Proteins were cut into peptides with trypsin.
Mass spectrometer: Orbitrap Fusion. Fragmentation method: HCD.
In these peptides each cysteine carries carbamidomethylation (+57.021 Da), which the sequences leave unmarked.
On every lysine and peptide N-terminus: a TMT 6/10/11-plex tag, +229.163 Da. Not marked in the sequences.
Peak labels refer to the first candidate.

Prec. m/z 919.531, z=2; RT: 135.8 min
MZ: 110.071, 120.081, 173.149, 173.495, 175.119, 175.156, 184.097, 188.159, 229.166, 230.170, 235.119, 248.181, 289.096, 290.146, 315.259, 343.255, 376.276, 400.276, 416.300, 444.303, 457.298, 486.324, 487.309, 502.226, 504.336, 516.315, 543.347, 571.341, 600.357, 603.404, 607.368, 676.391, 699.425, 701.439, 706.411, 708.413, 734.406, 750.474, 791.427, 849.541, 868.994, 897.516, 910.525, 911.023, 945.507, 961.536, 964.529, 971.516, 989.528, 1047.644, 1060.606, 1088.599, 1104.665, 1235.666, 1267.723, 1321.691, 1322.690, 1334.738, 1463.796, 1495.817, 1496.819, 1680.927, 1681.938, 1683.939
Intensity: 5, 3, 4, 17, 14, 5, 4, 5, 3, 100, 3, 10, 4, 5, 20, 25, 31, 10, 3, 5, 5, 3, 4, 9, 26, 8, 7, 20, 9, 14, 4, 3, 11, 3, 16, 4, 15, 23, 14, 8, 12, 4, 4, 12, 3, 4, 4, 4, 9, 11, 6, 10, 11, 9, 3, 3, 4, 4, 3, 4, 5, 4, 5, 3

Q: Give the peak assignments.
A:
230.170 tag ion
376.276 y1
504.336 y2
343.255 b1
750.474 y4
315.259 a1
571.341 b4
706.411 a5
734.406 b5
791.427 b6
603.404 y3
911.023 prec-NH3++
1104.665 y8
1047.644 y7
1088.599 b9
400.276 b2
989.528 b8
1235.666 b10
849.541 y5
543.347 a4
1060.606 a9
1496.819 y12 isotope
457.298 b3
487.309 y2-NH3
1334.738 b11
910.525 prec-H2O++
971.516 b8-H2O
1495.817 y12
961.536 a8
120.081 F immonium
486.324 y2-H2O
1267.723 y9

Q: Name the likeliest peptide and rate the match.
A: IGGNYGPTVFVQK
Certainty: 99%

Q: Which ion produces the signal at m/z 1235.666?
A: m/z 1235.666 = b10; the first 10 residues (IGGNYGPTVF), charge 1+.

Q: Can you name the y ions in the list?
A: y1, y2, y3, y4, y5, y7, y8, y9 and y12.